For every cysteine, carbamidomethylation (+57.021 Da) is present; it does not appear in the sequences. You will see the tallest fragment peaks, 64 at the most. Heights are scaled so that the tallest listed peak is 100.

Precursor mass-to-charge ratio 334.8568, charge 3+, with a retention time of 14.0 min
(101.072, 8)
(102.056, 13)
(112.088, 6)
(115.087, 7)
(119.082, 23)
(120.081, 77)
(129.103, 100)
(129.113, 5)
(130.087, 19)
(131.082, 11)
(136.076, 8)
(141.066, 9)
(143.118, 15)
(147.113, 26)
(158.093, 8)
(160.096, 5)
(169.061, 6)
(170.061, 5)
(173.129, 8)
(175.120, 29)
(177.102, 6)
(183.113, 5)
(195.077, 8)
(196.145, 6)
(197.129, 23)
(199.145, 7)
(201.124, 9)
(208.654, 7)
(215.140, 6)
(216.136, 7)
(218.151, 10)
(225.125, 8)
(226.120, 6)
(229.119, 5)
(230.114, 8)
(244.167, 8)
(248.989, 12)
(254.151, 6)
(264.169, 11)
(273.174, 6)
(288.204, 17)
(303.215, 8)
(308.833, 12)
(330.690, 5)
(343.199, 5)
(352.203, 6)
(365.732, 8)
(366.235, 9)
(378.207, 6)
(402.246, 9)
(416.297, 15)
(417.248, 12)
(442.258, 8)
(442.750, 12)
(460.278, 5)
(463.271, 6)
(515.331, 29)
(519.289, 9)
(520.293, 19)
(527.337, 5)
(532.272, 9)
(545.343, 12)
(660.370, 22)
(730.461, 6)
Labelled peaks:
ion	m/z
Imm-Q	101.072
Imm-E	102.056
Imm-R-NH3	112.088
y1-H2O	129.103
Imm-R	129.113
y1-NH3	130.087
y1	147.113
y3^2	208.654
b2	230.114
y4-H2O^2	264.169
y4^2	273.174
y2	303.215
y5^2	330.690
b3	343.199
y3	416.297
y7-H2O^2	442.258
y7-NH3^2	442.750
y4-H2O	527.337
y4	545.343
y5	660.370
Possible identities:
1) TQLDEIRK: 99%
Formula: C42H75N13O15
Precursor error: -2.0 ppm
Share of listed intensity explained: 37%
Cleavages seen: 6 of 7
Precursor neutral mass: 1001.549 Da
Residues the ladder does not order: T1-Q2

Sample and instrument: The digestion used trypsin. How were the spectra acquired? On Q Exactive HF, using HCD.